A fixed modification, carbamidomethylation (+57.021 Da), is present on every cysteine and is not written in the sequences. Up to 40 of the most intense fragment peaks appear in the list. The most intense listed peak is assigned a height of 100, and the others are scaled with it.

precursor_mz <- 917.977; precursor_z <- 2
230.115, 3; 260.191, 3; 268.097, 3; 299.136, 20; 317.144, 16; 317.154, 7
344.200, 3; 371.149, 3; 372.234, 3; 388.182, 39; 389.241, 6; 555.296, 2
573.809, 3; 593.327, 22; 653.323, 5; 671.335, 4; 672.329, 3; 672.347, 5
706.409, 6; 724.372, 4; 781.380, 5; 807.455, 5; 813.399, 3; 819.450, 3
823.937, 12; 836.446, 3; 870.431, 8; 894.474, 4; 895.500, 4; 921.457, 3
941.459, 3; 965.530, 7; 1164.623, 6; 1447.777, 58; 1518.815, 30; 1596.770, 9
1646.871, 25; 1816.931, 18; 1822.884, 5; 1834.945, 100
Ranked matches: {"STQAPSVQAASTLGFELK": "very strong"}
PTMs: none | Molecular formula: C80H131N21O28 | Calculated monoisotopic mass: 1833.9472 Da | Matched intensity: 81% | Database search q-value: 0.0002 | Organism: Akkermansia muciniphila | Neutral mass: 1833.939 Da
Interpreted peaks: 389.241 (y3), 593.327 (y5), 706.409 (y6), 807.455 (y7), 965.530 (y9), 1164.623 (y11), 1447.777 (y14), 1518.815 (y15), 1646.871 (y16), 823.937 (y16^2), 317.144 (b3), 388.182 (b4), 671.335 (b7), 870.431 (b9), 941.459 (b10), 573.809 (y11-H2O^2), 299.136 (b3-H2O), 653.323 (b7-H2O), 781.380 (b8-H2O), 1834.945 (prec), 230.115 (int(TQ))

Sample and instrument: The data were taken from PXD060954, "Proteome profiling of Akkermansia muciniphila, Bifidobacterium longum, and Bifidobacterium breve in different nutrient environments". The biological source of the sample is Akkermansia muciniphila ATCC BAA-835. Conditions of this sample: strain: ATCC BAA-835; treatment: monoculture; medium: BHI base medium; material: cell pellet; time: 24 h. The enzyme used for digestion was trypsin. Instrument for these spectra: timsTOF Pro.